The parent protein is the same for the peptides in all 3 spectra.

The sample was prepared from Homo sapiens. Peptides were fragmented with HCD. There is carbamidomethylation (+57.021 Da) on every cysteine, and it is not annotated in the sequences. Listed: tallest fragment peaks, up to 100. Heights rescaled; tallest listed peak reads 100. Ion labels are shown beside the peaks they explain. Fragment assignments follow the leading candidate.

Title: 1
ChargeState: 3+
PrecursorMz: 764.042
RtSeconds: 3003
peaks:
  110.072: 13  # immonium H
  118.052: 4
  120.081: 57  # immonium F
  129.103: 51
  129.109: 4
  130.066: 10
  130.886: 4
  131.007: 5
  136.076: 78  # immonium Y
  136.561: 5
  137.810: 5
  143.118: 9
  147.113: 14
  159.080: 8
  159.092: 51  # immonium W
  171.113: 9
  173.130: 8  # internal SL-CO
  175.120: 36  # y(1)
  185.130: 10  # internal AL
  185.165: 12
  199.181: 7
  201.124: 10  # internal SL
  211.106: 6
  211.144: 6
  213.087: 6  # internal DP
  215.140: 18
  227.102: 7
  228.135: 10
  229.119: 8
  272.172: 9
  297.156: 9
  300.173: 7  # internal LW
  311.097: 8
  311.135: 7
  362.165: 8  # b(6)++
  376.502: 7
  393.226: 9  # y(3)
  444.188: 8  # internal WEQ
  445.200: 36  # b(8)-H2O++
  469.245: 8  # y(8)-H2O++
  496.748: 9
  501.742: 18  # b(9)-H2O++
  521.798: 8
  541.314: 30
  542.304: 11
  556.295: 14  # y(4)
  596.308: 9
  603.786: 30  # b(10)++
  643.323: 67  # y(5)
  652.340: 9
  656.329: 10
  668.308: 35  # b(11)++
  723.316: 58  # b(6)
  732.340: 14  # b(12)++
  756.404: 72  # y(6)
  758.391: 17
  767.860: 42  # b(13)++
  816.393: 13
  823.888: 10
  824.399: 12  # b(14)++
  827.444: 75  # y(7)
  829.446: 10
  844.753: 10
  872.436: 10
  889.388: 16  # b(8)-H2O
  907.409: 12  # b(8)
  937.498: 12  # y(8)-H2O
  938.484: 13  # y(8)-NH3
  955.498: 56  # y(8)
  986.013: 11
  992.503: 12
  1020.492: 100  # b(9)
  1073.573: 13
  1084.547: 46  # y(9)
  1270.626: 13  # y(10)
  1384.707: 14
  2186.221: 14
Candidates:
1. RHGEQDPSLWEQALSYFAR 99%

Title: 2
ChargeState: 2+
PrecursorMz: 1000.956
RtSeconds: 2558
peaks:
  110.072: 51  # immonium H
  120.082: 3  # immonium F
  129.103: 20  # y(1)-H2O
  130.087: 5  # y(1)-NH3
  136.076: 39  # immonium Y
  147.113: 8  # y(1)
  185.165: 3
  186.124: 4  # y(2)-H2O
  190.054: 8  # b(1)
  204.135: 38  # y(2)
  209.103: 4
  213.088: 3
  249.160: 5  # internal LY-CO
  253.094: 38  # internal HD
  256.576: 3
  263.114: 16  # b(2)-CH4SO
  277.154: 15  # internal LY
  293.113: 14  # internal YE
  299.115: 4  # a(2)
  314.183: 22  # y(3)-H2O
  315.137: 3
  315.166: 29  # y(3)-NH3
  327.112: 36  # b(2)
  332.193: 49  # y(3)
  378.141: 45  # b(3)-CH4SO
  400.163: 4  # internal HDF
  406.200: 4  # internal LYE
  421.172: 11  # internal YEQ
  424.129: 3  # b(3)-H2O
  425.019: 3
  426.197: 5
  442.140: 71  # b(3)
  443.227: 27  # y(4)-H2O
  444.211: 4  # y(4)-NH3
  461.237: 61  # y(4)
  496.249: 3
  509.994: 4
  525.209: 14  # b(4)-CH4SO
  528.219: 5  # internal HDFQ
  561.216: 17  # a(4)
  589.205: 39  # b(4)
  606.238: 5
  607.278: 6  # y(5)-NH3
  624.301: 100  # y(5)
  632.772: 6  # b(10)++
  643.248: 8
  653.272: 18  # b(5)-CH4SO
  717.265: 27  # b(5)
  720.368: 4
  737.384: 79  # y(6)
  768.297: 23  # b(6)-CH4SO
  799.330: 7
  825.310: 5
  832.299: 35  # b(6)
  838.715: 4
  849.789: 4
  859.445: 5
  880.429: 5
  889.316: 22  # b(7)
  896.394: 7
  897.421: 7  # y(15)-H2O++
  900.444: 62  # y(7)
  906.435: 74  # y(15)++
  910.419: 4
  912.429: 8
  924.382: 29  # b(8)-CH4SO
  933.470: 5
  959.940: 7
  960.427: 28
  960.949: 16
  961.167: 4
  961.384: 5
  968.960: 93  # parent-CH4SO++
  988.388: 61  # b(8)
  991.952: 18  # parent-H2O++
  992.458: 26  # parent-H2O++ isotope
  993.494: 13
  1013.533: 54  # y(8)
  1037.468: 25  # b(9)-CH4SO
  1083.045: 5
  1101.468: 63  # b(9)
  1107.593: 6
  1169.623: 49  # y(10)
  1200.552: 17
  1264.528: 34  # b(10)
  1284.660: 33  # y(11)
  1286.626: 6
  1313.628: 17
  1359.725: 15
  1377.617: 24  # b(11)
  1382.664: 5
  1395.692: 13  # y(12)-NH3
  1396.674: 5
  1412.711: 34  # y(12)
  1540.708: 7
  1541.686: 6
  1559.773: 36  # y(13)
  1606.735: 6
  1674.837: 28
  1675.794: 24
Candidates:
1. [Acetyl]-M[Oxidation]HDFQDGVLYLYEQGK 99%

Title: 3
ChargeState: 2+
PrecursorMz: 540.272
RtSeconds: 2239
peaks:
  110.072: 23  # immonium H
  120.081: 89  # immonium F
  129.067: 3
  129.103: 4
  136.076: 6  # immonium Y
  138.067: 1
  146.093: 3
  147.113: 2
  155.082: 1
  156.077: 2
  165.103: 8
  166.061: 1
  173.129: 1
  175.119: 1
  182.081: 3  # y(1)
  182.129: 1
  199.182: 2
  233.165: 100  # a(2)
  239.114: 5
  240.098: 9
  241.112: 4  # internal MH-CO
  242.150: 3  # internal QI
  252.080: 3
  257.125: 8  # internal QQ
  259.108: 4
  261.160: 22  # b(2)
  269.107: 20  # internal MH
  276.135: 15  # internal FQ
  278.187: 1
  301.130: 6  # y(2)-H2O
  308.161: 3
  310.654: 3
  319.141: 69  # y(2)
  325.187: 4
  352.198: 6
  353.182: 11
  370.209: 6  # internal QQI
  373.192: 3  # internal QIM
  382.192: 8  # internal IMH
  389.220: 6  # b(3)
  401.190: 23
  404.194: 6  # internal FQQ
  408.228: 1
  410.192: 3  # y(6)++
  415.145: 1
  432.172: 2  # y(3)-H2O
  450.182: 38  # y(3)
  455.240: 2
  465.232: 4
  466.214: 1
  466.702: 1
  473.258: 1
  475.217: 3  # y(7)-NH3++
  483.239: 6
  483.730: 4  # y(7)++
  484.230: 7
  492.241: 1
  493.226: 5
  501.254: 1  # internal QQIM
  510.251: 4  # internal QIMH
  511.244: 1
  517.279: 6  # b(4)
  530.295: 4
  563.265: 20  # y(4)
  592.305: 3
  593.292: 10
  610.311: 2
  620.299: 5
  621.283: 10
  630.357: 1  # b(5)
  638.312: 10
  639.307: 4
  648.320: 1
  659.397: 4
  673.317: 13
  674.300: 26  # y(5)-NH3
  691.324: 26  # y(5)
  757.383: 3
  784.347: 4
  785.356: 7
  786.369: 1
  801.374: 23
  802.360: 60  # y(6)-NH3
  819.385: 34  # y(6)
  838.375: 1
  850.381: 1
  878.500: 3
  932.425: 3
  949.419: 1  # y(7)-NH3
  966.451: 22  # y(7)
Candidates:
1. LFQQIMHY 99%

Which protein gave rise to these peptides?
Vacuolar protein sorting-associated protein 11 homolog (VPS11, Q9H270).

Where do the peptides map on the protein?
MHDFQDGVLYLYEQGK (672-687), LFQQIMHY (688-695), RHGEQDPSLWEQALSYFAR (711-729).

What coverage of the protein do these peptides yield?
Coverage = 43/941 residues = 5%.